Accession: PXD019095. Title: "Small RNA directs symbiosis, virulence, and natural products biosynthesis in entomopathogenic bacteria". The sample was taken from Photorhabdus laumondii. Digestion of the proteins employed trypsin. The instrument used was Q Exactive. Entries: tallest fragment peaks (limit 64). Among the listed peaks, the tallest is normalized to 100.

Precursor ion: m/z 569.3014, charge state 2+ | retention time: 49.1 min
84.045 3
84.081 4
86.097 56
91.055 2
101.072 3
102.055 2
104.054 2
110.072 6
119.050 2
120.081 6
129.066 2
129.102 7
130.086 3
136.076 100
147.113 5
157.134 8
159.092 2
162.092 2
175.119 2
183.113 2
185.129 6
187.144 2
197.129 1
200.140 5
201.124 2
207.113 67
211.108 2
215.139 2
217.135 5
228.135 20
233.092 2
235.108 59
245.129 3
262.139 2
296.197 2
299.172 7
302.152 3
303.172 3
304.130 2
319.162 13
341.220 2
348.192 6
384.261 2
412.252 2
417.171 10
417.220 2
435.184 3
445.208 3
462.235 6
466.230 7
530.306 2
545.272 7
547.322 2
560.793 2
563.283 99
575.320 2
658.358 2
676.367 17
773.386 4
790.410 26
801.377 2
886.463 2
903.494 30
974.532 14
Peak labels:
- 147.113: y1 +K
- 262.139: y2 +D
- 319.162: y3 +G
- 466.230: y4 +F
- 563.283: y5 +P
- 676.367: y6 +I
- 790.410: y7 +N
- 903.494: y8 +L
- 974.532: y9 +A
- 235.108: b2 +YA
- 348.192: b3 +L
- 462.235: b4 +N
- 575.320: b5 +I
- 129.102: y1-18
- 130.086: y1-17
- 545.272: y5-18
- 658.358: y6-18
- 773.386: y7-17
- 886.463: y8-17
- 445.208: b4-17
- 207.113: a2
- 547.322: a5
- 560.793: prec-17^2
- 157.134: int AL-28
- 185.129: int AL
- 200.140: int LN-28
- 217.135: int PF-28
- 228.135: int LN
- 245.129: int PF
- 299.172: int ALN
- 302.152: int PFG
- 341.220: int LNI
- 412.252: int ALNI
- 417.171: int PFGD
- 84.081: imm K-17
- 86.097: imm L/I
- 120.081: imm F
- 136.076: imm Y
Rank 1: YALNIPFGDK (secure, 99%)
Elemental formula: C54H80N12O15; Mass error: +1.4 ppm; Cleavages seen: 9 of 9; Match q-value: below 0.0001; Source protein: Histidinol-phosphatase (GPY51_12165, A0A6L9JS84); Measured neutral mass: 1136.588 Da; Order not fixed by the main ion series: none